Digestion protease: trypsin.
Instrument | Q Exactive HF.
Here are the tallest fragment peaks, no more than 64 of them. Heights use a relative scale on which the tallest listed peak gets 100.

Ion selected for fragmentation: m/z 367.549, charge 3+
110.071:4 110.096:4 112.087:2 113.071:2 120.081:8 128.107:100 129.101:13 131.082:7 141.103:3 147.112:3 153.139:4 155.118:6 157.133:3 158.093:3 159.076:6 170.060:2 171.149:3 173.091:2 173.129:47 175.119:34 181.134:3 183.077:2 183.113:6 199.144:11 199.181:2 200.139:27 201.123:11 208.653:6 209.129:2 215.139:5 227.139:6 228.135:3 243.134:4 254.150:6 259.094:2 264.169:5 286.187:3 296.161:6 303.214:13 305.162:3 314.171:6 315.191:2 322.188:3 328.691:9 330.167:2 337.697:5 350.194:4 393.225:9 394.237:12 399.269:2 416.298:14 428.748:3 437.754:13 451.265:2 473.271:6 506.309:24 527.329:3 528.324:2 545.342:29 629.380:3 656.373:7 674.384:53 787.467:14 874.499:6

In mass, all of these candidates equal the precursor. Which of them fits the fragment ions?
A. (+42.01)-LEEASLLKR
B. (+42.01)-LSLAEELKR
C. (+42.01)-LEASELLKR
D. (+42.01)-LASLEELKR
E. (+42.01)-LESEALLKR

D
b and y ion matches: 5 for A, 9 for B, 5 for C, 14 for D and 5 for E.

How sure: very likely, 85%
Fragment assignments: y1 175.119; y2 303.214; y3 416.298; y3^2+ 208.653; y4 545.342; y5 674.384; y5^2+ 337.697; y6 787.467; y6^2+ 394.237; y7 874.499; y7^2+ 437.754; y8^2+ 473.271; b2 227.139; b3 314.171; y1-NH3 158.093; y2-NH3 286.187; y3-NH3 399.269; y3-NH3^2+ 200.139; y4-H2O 527.329; y4-H2O^2+ 264.169; y5-H2O 656.373; y5-H2O^2+ 328.691; y7-H2O^2+ 428.748; b2-H2O 209.129; b3-H2O 296.161; a1 128.107; a2 199.144; int(AS-CO) 131.082; int(AS) 159.076; int(SL-CO) 173.129; int(SL-H2O) 183.113; int(SL) 201.123; int(LE-CO) 215.139; int(LE) 243.134; int(EE) 259.094; int(SLE) 330.167; imm R-NH3 112.087